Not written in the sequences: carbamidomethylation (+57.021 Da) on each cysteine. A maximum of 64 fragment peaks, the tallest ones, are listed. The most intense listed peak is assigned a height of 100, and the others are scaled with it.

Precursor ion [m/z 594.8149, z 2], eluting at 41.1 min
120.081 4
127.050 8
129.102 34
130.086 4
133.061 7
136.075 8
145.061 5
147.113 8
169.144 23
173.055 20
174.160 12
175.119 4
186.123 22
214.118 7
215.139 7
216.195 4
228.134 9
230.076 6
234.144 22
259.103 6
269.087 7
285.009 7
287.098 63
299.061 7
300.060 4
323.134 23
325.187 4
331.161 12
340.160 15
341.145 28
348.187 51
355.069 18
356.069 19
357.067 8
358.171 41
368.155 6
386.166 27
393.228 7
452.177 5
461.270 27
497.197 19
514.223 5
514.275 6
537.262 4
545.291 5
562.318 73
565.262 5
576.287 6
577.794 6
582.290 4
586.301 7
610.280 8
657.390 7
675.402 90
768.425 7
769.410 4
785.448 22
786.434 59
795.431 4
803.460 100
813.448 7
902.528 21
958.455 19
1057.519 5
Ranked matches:
- GDNVQLTINSK | confident
Formula: C49H85N15O19; Calculated mass: 1187.6146 Da; Matched intensity: 74%; Bond coverage: 9 of 10; Stretches of unproven order: G1-D2
What each peak is:
129.102	y1-H2O
130.086	y1-NH3
145.061	a2
147.113	y1
173.055	b2
186.123	NV-CO internal
214.118	NV internal
215.139	LT internal
228.134	VQ internal
230.076	DN internal
234.144	y2
259.103	a3
269.087	b3-H2O
287.098	b3
331.161	y3-NH3
348.187	y3
358.171	a4
368.155	b4-H2O
386.166	b4
393.228	y7-H2O++
461.270	y4
497.197	b5-NH3
514.223	b5
545.291	y5-NH3
562.318	y5
586.301	prec-NH3++
610.280	b6-NH3
657.390	y6-H2O
675.402	y6
785.448	y7-H2O
786.434	y7-NH3
803.460	y7
902.528	y8

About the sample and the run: Proteins carried in extracellular vesicles of the probiotic Lactiplantibacillus plantarum PCM 2675 were identified by shotgun proteomics. Vesicles were isolated from cells grown on MRS agar, and two biological replicates were analysed; there is no comparison group in this dataset. Protease: trypsin. What were the spectra measured on? Q Exactive HF.